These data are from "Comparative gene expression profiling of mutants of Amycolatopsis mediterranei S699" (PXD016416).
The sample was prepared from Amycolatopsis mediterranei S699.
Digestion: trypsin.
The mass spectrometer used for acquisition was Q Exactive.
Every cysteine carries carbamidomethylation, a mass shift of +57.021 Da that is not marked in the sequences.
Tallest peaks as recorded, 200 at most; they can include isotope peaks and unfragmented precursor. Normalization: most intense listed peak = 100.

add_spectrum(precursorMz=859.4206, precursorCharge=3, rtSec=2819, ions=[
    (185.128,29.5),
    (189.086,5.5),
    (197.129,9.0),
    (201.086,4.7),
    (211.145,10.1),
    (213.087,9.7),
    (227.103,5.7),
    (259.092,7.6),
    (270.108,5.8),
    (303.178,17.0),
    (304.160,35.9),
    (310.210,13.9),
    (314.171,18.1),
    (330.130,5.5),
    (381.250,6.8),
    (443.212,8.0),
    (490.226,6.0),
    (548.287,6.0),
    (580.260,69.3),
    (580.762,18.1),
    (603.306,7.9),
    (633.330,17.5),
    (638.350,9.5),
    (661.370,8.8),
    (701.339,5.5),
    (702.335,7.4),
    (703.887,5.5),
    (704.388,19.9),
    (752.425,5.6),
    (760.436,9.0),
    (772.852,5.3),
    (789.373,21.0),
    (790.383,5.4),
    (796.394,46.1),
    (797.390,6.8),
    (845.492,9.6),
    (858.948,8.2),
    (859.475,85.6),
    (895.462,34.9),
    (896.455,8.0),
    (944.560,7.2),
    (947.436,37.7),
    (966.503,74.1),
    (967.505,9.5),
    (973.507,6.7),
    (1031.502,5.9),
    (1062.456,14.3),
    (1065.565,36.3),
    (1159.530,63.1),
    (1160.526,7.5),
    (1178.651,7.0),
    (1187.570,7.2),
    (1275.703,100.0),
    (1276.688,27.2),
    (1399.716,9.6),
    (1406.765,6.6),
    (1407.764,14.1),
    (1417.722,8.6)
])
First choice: ALPDVHVLVVDDGSPDGTGELADER (confidence 0.90)
Mass error: -0.1 ppm | Matched intensity: 38% | Cleavages seen: 11 of 24 | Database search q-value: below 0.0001 | From protein: Dolichol-phosphate mannosyltransferase (RAM_24085, A0A9R0NZ64) | Location: 37-61 | Precursor neutral mass: 2575.240 Da | Order taken from the database: A1-L2, P3-H6, V7-L8, V10-S14, G17-T18, G19-E20, A22-D23, E24-R25
Peak labels: 304.16 is y2+, 490.23 is y4+, 603.31 is y5+, 789.37 is y7+, 947.44 is y9+, 1062.46 is y10+, 1159.53 is y11+, 580.26 is y11++, 185.13 is b2+, 633.33 is b6+, 845.49 is b8+, 944.56 is b9+, 1417.72 is b14+, 1187.57 is y23-H2O++, 1399.72 is b14-H2O+, 270.11 is internal PDG, 314.17 is internal VVD, 330.13 is internal VDD, 580.76 is y11++ isotope, 790.38 is y7+ isotope, 1160.53 is y11+ isotope